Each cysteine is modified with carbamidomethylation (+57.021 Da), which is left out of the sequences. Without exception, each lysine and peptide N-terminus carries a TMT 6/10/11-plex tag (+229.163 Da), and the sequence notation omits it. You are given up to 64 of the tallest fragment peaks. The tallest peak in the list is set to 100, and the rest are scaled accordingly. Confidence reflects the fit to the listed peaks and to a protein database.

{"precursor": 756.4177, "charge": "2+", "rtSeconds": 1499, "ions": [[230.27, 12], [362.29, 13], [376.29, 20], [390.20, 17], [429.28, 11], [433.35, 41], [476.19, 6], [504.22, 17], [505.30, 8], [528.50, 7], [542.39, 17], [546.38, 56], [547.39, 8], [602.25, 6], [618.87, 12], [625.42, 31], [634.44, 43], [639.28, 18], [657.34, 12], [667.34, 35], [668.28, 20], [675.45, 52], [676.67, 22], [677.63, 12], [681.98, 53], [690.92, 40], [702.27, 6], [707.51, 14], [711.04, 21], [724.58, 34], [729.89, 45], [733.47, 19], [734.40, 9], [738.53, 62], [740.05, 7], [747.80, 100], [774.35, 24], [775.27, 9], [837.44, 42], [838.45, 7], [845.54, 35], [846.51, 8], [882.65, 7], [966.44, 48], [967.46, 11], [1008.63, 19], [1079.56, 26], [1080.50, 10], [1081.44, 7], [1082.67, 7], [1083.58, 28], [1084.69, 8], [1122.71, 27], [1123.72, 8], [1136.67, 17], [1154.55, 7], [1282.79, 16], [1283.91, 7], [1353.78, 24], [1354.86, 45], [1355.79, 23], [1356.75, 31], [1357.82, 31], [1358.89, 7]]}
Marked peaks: 362.29 (a1), 376.29 (y1), 390.20 (b1), 433.35 (y2), 476.19 (a2), 504.22 (b2), 505.30 (b2 13C), 528.50 (y3-H2O), 546.38 (y3), 547.39 (y3 13C), 639.28 (a3), 667.34 (b3), 668.28 (b3 13C), 675.45 (y4), 747.80 (prec-H2O²⁺), 837.44 (b5), 838.45 (b5 13C), 845.54 (y6), 846.51 (y6 13C), 966.44 (b6), 967.46 (b6 13C), 1008.63 (y7), 1079.56 (b7), 1080.50 (b7 13C), 1122.71 (y8), 1123.72 (y8 13C), 1136.67 (b8)
Peptide call: CNYAVELGK [99%]
Modified residues: only the fixed ones
Error: -0.7 ppm
Matched intensity: 47%
Backbone bonds with an ion: 7 of 8
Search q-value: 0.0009

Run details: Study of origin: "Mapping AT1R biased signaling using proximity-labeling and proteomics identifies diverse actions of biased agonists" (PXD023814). This sample is of Homo sapiens origin. Doxycycline-induced AT1R-APEX cells, biotin-phenol/H2O2 labeling, TCA precipitation, streptavidin enrichment, LysC/trypsin on-bead digestion, SL-TMT labeling and pooling, Sep-Pak C18; Orbitrap Fusion / Fusion Lumos LC-MS/MS. Recorded for this sample: material: cells (streptavidin-enriched proximity-labeled proteins); genotype: doxycycline-inducible AT1R-APEX overexpression; extract: biotin-streptavidin enrichment; method: TMT multiplexed labeling, Orbitrap. Digestion was done with trypsin. The data were collected using CID fragmentation. Low-resolution MS/MS; allow 0.5 m/z on fragment masses.